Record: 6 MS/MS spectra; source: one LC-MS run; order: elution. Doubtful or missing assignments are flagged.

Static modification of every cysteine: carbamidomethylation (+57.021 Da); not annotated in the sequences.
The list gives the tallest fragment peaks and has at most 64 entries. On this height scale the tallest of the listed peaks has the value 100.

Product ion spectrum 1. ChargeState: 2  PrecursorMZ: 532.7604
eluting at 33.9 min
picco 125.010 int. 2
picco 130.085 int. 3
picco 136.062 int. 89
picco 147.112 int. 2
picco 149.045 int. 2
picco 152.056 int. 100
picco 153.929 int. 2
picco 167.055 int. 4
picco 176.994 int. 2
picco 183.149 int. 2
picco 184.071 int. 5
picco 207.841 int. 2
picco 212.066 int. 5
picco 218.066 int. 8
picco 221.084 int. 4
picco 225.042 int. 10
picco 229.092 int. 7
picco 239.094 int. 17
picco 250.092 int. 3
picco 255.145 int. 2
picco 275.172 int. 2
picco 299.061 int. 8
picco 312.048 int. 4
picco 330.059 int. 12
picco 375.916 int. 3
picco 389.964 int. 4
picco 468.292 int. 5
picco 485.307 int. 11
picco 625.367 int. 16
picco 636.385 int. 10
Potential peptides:
1. NNLGT[+79.9663]PLQK (probable, 90%)
Modifications: phosphorylation on T5 | Monoisotopic mass: 1063.5063 Da | Explained intensity: 13% | Backbone bonds with an ion: 4 of 8 | Source protein: G patch domain-containing protein 8 (GPATCH8, Q9UKJ3) | Species: Homo sapiens | Precursor neutral mass: 1063.506 Da | Stretches of unproven order: L3-T5, P6-L7
Annotated peaks:
130.09 y1-NH3
147.11 y1
212.07 b2-NH3
229.09 b2
275.17 y2
485.31 y4
625.37 y6-H3PO4

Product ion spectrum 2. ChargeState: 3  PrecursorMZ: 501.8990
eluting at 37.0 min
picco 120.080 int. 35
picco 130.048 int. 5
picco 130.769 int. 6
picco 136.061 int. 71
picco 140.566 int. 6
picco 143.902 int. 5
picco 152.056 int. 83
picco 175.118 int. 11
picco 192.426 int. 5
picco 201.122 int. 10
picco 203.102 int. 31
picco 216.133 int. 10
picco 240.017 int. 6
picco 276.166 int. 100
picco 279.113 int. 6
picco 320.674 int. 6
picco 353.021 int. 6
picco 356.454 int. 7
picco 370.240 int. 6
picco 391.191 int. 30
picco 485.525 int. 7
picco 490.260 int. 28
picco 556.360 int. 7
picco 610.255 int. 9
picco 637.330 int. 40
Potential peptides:
1. KSS[+79.9663]INEQFVDTR (likely, 75%)
2. KS[+79.9663]SINEQFVDTR (unlikely, 20%)
Source protein: FERM domain-containing protein 4B (FRMD4B, Q9Y2L6) | Species: Homo sapiens | Precursor neutral mass: 1502.675 Da
Annotated peaks (first sequence):
120.08 immonium F
175.12 y1
216.13 b2
276.17 y2
391.19 y3
490.26 y4
610.26 b5
637.33 y5

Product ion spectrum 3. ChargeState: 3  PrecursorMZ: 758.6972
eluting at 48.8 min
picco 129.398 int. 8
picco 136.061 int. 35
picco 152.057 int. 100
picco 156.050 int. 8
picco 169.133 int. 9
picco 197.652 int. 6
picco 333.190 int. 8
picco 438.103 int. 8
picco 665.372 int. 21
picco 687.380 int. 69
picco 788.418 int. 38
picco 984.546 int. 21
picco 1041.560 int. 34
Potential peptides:
1. LS[+79.9663]PGSGGPEAQTAGPVTPASISGR (possible, 40%)
2. LSPGS[+79.9663]GGPEAQTAGPVTPASISGR (unlikely, 10%)
3. LSPGSGGPEAQT[+79.9663]AGPVTPASISGR (unlikely, 5%)
4. another sequence or form (possible, 45%)
Precursor neutral mass: 2273.070 Da
Annotated peaks (first sequence):
687.38 y7
788.42 y8
984.55 y10
1041.56 y11

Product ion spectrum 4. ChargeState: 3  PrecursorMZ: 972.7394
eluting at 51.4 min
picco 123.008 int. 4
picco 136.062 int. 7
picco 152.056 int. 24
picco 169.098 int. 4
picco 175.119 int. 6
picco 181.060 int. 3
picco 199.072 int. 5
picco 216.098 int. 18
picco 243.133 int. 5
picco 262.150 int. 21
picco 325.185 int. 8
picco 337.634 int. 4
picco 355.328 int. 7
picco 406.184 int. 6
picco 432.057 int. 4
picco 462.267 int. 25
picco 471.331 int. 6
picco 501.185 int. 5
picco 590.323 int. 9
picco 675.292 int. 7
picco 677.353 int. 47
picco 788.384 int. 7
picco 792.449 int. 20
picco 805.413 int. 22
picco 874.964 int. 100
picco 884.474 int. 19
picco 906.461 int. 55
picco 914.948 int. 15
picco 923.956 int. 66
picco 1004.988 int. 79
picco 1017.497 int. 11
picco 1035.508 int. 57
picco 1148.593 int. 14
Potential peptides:
1. SQSSEGVSS[+79.9663]LSSS[+79.9663]PSNSLETQSQSLSR (unlikely, 10%)
2. SQSSEGVS[+79.9663]SLSSS[+79.9663]PSNSLETQSQSLSR (unlikely, 10%)
3. SQSSEGVSSLS[+79.9663]SS[+79.9663]PSNSLETQSQSLSR (unlikely, 10%)
4. SQSSEGVSSLSS[+79.9663]S[+79.9663]PSNSLETQSQSLSR (unlikely, 10%)
5. another sequence or form (possible, 60%)
Precursor neutral mass: 2915.196 Da
Annotated peaks (first sequence):
175.12 y1
199.07 b2-NH3
216.10 b2
243.13 int(LE)
262.15 y2
462.27 y4
501.19 b5-H2O
590.32 y5
675.29 b7
677.35 y6
788.38 y7-NH3
805.41 y7
906.46 y8
1017.50 y9-H2O
1035.51 y9
1148.59 y10

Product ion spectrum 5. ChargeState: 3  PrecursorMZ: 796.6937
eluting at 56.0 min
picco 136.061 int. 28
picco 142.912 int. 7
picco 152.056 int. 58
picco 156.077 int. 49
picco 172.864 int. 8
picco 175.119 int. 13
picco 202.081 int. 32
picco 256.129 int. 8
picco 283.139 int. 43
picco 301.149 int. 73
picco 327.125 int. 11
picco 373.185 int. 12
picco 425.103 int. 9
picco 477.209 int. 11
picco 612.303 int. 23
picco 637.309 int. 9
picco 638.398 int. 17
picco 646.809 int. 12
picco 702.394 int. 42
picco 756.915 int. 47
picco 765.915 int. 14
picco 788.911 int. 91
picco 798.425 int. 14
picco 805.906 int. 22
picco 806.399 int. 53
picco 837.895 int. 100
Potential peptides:
1. NSVLSDPGLDS[+79.9663]PRTS[+79.9663]PVIM[+15.9949]AR (likely, 75%)
2. NSVLSDPGLDS[+79.9663]PRT[+79.9663]SPVIM[+15.9949]AR (unlikely, 10%)
Source protein: Rho guanine nucleotide exchange factor 11 (ARHGEF11, O15085) | Species: Homo sapiens | Precursor neutral mass: 2387.059 Da
Annotated peaks (first sequence):
175.12 y1
202.08 b2
283.14 b3-H2O
301.15 b3
477.21 y8-NH3 2+
612.30 y10 2+
638.40 y6-CH4SO
646.81 y11-H3PO4 2+
702.39 y6
837.90 y15-H3PO4 2+

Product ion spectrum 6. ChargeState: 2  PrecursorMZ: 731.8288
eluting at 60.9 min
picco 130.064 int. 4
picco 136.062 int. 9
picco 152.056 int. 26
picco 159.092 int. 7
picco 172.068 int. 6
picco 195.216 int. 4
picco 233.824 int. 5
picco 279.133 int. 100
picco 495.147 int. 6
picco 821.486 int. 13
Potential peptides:
1. NGPEPCLGKPGT[+79.9663]R (possible, 60%)
2. another sequence or form (possible, 40%)
Precursor neutral mass: 1461.643 Da
Annotated peaks:
172.07 b2

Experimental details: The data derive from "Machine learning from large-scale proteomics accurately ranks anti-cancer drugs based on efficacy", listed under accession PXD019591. Material from Homo sapiens was analysed. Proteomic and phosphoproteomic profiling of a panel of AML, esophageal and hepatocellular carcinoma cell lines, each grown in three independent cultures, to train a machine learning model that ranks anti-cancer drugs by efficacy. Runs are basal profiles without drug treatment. The sample: material: cancer cell line. Proteolysis: trypsin. Which instrument? Q Exactive Plus.